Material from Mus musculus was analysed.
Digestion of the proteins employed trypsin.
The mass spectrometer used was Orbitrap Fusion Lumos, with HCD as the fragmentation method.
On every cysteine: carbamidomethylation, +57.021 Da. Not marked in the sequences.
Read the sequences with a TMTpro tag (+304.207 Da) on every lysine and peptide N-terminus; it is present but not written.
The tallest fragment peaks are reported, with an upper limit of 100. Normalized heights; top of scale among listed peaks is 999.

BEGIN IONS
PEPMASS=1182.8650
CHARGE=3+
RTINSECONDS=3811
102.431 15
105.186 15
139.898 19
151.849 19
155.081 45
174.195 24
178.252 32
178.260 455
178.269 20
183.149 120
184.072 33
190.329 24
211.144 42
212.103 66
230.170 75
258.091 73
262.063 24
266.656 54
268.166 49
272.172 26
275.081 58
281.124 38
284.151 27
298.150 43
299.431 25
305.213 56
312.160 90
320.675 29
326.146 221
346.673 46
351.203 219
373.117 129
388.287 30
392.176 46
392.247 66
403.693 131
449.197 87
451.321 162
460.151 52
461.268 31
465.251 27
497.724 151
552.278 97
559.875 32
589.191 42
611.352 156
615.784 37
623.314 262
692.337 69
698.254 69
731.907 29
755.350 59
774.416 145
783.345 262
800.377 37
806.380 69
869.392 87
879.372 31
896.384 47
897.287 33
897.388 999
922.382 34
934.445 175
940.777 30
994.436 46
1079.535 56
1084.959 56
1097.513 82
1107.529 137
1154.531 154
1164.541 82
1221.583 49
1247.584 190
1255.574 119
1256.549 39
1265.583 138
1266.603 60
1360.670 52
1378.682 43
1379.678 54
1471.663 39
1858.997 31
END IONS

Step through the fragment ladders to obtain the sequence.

In neutral form, the 3+ precursor at m/z 1182.8650 has a mass of 3545.573 Da.

y series, read from the C-terminus, beginning at water plus a proton (19.018):
y1 451.321: +432.303 = K(+304.21)
y2 611.352: +160.031 = C(+57.02)
y3 774.416: +163.064 = Y
y4 934.445: +160.029 = C(+57.02)
y5 1097.513: +163.068 = Y
y6 1154.531: +57.018 = G
y7 1255.574: +101.043 = T
y9 1471.663: +216.089 = a gap (could be D + T, or E + S, in either order)
The last y ion falls 2074.92 short of MH+, which corresponds to a gap that this step does not resolve

b ladder from the N-terminus, baseline proton = 1.007:
b1 392.247: +391.240 = S with the terminal +304.21
b2 552.278: +160.031 = C(+57.02)
b3 623.314: +71.036 = A
b4 783.345: +160.031 = C(+57.02)
b5 897.388: +114.043 = N
b6 994.436: +97.048 = P
b7 1107.529: +113.093 = L/I
b8 1164.541: +57.012 = G
b9 1265.583: +101.042 = T
b10 1378.682: +113.099 = L/I

Given the precursor mass, the b ion at 1378.682 and the y ion at 1471.663 break bonds that are 697.24 apart: a gap that this step does not resolve

So far the sequence reads SCACNPLGTL<gap 697.24><gap 216.089>TGYCYCK, with masses in place of the unread parts. Read L as L or I.

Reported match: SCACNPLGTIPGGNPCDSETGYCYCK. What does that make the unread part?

PGGNPC[+57.0215]D accounts for the 697.24 gap (calc. 697.249).
SE accounts for the 216.089 gap (calc. 216.075).
Its calculated mass is 3545.564 Da, and the precursor gives 3545.573.

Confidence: 0.99
Matched peaks:
451.321  y1+
611.352  y2+
774.416  y3+
934.445  y4+
1097.513  y5+
1154.531  y6+
1255.574  y7+
1471.663  y9+
922.382  y12++
1084.959  y16++
392.247  b1+
552.278  b2+
623.314  b3+
783.345  b4+
897.388  b5+
994.436  b6+
1107.529  b7+
1164.541  b8+
1265.583  b9+
1378.682  b10+
879.372  b5-H2O+
1247.584  b9-H2O+
1360.670  b10-H2O+
755.350  a4+
869.392  a5+
1079.535  a7+
155.081  PG internal
183.149  PL-CO internal
211.144  PL internal
212.103  NP internal
258.091  PC internal
268.166  PLG internal
275.081  CN internal
326.146  PGGN internal
373.117  PCD internal
460.151  PCDS internal
589.191  PCDSE internal
305.213  whole tag
1379.678  b10+ isotope